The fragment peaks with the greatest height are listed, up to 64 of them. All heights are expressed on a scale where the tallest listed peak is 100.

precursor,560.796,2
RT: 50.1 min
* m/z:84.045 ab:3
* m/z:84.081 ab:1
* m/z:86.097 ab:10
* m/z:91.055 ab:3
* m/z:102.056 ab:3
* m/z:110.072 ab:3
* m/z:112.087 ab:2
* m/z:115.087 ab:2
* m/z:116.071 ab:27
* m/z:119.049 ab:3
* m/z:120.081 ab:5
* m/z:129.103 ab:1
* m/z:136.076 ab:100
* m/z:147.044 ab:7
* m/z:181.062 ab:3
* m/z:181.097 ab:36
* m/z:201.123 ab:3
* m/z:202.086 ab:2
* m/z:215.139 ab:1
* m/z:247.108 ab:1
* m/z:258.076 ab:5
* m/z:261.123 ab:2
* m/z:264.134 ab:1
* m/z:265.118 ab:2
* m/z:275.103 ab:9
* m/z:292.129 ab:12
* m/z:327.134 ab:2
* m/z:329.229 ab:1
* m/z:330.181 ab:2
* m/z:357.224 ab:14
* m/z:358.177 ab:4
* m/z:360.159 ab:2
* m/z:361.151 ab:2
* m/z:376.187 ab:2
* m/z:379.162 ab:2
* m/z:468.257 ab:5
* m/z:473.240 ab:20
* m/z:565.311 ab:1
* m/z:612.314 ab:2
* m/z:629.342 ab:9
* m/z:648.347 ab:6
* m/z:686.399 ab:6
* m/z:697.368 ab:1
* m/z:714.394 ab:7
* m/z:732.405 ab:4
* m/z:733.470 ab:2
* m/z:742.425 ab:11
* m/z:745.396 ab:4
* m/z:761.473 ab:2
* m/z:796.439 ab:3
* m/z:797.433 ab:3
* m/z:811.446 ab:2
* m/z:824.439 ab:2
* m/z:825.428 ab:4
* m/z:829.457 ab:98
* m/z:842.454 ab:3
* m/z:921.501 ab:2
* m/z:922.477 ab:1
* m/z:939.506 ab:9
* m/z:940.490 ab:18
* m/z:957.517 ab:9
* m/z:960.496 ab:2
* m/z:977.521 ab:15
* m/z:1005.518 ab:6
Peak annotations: 84.05 (imm. Q-NH3), 86.10 (imm. L/I), 112.09 (imm. R-NH3), 116.07 (y1), 136.08 (imm. Y), 201.12 (SI internal), 261.12 (y2-H2O), 264.13 (a2), 275.10 (b2-NH3), 292.13 (b2), 357.22 (SIR internal), 358.18 (y3-H2O), 361.15 (b3-H2O), 376.19 (y3), 379.16 (b3), 473.24 (y4), 612.31 (y5-NH3), 629.34 (y5), 648.35 (b5), 742.43 (y6), 745.40 (b6), 811.45 (y7-H2O), 824.44 (b7-H2O), 825.43 (b7-NH3), 829.46 (y7), 842.45 (b7), 939.51 (y8-H2O), 940.49 (y8-NH3), 957.52 (y8), 977.52 (a8), 1005.52 (b8)
First choice: YQSIRPPYP, firm
Monoisotopic mass: 1119.5713 Da; Matched intensity: 76%; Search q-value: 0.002; Protein: Amelogenin, X isoform (AMELX, Q99217); Neutral mass: 1119.577 Da; Order not shown by the fragments: none

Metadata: Species sampled: Homo sapiens. The sample: material: tooth enamel (archaeological remains). Prep note: protease digestion skipped. Instrument | Q Exactive.